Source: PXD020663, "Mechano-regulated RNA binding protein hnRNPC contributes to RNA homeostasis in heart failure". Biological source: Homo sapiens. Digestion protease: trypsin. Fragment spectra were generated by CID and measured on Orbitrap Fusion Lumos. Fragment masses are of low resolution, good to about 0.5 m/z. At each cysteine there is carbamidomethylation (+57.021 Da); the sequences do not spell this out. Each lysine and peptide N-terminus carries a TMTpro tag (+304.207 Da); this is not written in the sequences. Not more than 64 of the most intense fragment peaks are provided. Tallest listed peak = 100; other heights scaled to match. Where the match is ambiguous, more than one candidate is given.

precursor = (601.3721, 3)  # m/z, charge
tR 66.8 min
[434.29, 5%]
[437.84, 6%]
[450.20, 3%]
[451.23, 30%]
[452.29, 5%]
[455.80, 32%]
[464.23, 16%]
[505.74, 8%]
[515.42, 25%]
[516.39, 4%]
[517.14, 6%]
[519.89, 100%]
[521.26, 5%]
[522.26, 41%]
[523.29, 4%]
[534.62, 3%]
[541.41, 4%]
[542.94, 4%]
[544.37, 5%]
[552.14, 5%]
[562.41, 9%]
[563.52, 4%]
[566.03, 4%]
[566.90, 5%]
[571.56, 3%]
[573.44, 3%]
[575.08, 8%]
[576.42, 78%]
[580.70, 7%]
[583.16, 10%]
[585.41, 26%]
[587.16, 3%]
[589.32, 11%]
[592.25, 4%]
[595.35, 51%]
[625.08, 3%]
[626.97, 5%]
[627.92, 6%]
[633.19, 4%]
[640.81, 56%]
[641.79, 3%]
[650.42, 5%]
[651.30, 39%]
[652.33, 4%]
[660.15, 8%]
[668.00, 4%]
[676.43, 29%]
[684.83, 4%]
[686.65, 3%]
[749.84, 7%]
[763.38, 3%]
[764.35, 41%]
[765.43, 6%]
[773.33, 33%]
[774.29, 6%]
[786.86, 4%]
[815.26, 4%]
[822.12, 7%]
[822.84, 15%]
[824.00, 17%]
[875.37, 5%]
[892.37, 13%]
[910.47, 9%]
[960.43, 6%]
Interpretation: ELLIHQLEAK (secure)
Theoretical neutral mass: 1801.0959 Da; Error: -0.8 ppm; Share of listed intensity explained: 68%; Backbone bonds with an ion: 7 of 9; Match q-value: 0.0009; Source protein: Obscurin (OBSCN, Q5VST9); Location: 4125-4134; Residues whose order the peaks leave open: none
Fragment ions:
451.23: y1+
522.26: y2+
651.30: y3+
764.35: y4+
892.37: y5+
515.42: y6++
684.83: y9++
773.33: b4+
910.47: b5+
455.80: b5++
519.89: b6++
576.42: b7++
640.81: b8++
676.43: b9++
595.35: prec-H2O+++
452.29: y1+ isotope
523.29: y2+ isotope
652.33: y3+ isotope
765.43: y4+ isotope
774.29: b4+ isotope